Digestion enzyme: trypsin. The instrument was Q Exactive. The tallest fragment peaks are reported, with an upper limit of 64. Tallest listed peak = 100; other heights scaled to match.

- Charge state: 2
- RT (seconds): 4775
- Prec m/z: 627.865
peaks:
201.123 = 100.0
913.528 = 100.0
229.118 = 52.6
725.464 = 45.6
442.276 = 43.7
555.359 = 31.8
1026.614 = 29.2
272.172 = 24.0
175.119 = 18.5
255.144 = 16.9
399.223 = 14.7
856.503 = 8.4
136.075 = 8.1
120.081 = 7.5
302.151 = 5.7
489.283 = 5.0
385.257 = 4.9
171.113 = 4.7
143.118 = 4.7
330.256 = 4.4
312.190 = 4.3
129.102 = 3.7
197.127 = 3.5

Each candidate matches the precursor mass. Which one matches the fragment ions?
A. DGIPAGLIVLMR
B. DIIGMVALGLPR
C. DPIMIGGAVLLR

B
Looking at matched b and y ions, we get 1 for A, 11 for B and 1 for C.

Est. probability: 99%
Labelled peaks: 143.118 (int IG-CO) | 171.113 (int IG) | 175.119 (y1) | 201.123 (a2) | 229.118 (b2) | 255.144 (y2-NH3) | 272.172 (y2) | 302.151 (int IGM) | 385.257 (y3) | 399.223 (b4) | 442.276 (y4) | 555.359 (y5) | 725.464 (y7) | 856.503 (y8) | 913.528 (y9) | 1026.614 (y10)